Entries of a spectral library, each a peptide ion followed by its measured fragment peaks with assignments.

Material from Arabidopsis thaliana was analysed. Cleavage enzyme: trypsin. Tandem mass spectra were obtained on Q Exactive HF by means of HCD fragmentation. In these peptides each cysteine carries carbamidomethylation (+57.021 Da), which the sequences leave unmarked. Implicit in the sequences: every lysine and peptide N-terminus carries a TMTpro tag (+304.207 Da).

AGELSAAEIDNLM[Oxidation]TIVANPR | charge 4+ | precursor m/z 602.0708
101.07 ... 6%
102.06 ... 24% (immonium E)
115.09 ... 6% (int(AA-CO))
120.08 ... 9%
136.08 ... 7%
143.08 ... 7% (int(AA))
159.08 ... 9% (int(SA))
173.09 ... 7% (int(AE-CO))
175.12 ... 13% (y1)
183.11 ... 11% (int(LS-H2O))
187.14 ... 5% (int(TI-CO))
197.13 ... 9% (int(TI-H2O))
198.08 ... 5%
201.09 ... 14% (int(AE))
201.12 ... 5% (int(LS))
215.10 ... 5%
215.14 ... 9% (int(TI))
225.12 ... 4%
229.12 ... 6% (int(ID))
230.08 ... 10% (int(DN))
230.17 ... 6%
244.09 ... 5%
255.15 ... 19% (y2-NH3)
272.17 ... 18% (y2)
305.21 ... 9% (cleaved tag)
343.16 ... 13% (int(IDN))
369.19 ... 6% (y3-NH3)
372.71 ... 24%
376.25 ... 19% (b1)
381.72 ... 10%
386.21 ... 9% (y3)
404.28 ... 9%
408.23 ... 13%
433.27 ... 40% (b2)
450.23 ... 9%
451.32 ... 12%
457.25 ... 32% (y4)
489.34 ... 9%
520.31 ... 17%
534.32 ... 14% (a3)
546.36 ... 6%
556.32 ... 61% (y5)
561.31 ... 6%
562.31 ... 100% (b3)
565.26 ... 4%
619.37 ... 22%
647.40 ... 5% (a4)
669.40 ... 19% (y6)
675.40 ... 29% (b4)
744.42 ... 33% (b5-H2O)
748.41 ... 36%
762.43 ... 21% (b5)
770.45 ... 35% (y7)
775.39 ... 10%
833.47 ... 9% (b6)
835.48 ... 6%
853.49 ... 20% (y8-CH4SO)
899.48 ... 5% (y8-H2O)
904.50 ... 5% (b7)
917.49 ... 8% (y8)
962.51 ... 9%
966.57 ... 4% (y9-CH4SO)
1033.55 ... 7% (b8)
1195.64 ... 5% (y11-CH4SO)
ID confidence: almost certain

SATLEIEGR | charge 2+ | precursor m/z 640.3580
102.06 ... 30% (immonium E)
110.07 ... 16%
112.09 ... 17% (immonium R-NH3)
115.09 ... 9%
116.07 ... 11%
120.08 ... 24%
136.08 ... 47%
158.09 ... 25% (y1-NH3)
169.13 ... 15%
173.09 ... 8%
175.12 ... 67% (y1)
197.13 ... 11%
209.16 ... 13%
215.11 ... 12% (y2-NH3)
215.14 ... 9%
230.17 ... 42%
232.14 ... 75% (y2)
232.18 ... 9%
243.13 ... 9%
249.16 ... 14%
305.21 ... 34% (cleaved tag)
311.17 ... 8%
319.19 ... 7%
348.26 ... 9%
361.18 ... 7% (y3)
388.29 ... 15%
392.25 ... 13% (b1)
420.24 ... 7%
426.72 ... 11%
434.25 ... 9%
439.24 ... 8%
450.32 ... 8%
451.32 ... 84%
463.28 ... 9% (b2)
474.27 ... 27% (y4)
475.23 ... 27%
485.25 ... 16%
538.35 ... 21%
561.25 ... 14%
564.33 ... 17% (b3)
564.40 ... 27%
609.31 ... 8%
657.29 ... 9%
677.41 ... 17% (b4)
716.39 ... 7% (y6)
793.33 ... 8%
794.33 ... 14%
806.46 ... 39% (b5)
841.51 ... 7%
888.48 ... 8% (y8)
949.45 ... 9%
970.55 ... 8%
1050.55 ... 10%
1060.48 ... 8%
1062.48 ... 9%
1104.58 ... 8%
1105.58 ... 14%
1106.57 ... 15%
1107.57 ... 16%
1119.58 ... 20%
1120.58 ... 33%
1122.59 ... 57%
1123.59 ... 67%
1124.60 ... 100%
ID confidence: highly likely

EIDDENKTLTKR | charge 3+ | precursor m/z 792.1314
112.09 ... 3% (immonium R-NH3)
123.35 ... 4%
123.40 ... 5%
173.15 ... 5%
175.12 ... 25% (y1)
178.17 ... 4%
230.17 ... 43%
232.18 ... 15%
305.21 ... 17% (cleaved tag)
388.29 ... 5%
404.28 ... 3%
406.26 ... 4% (a1)
418.30 ... 3%
434.26 ... 21% (b1)
436.26 ... 3%
451.32 ... 9%
547.34 ... 4% (b2)
552.37 ... 5%
607.42 ... 4% (y2)
662.37 ... 17% (b3)
665.45 ... 3%
693.37 ... 21%
708.47 ... 6% (y3)
721.45 ... 3%
734.98 ... 5% (y7²⁺)
777.39 ... 16% (b4)
778.96 ... 3%
786.13 ... 5% (precursor-H2O³⁺)
786.46 ... 16% (precursor-NH3³⁺)
799.50 ... 18% (y8²⁺)
818.47 ... 14%
821.55 ... 4% (y4)
857.01 ... 17% (y9²⁺)
906.44 ... 5% (b5)
914.53 ... 4% (y10²⁺)
922.60 ... 6% (y5)
933.50 ... 12%
971.07 ... 8% (y11²⁺)
1035.59 ... 5%
1064.10 ... 4%
1072.10 ... 4%
1073.11 ... 13%
1079.62 ... 3%
1088.62 ... 5%
1098.62 ... 3%
1099.11 ... 12%
1101.12 ... 20%
1107.63 ... 39%
1110.13 ... 100%
1122.63 ... 4%
1428.61 ... 3%
1430.62 ... 4%
1442.87 ... 5%
1553.88 ... 3%
1557.90 ... 5%
1990.09 ... 4%
2037.09 ... 3%
2045.12 ... 4%
2046.13 ... 5%
2047.13 ... 7%
2054.12 ... 11%
2062.15 ... 8%
2064.15 ... 25%
2092.14 ... 3%
ID confidence: almost certain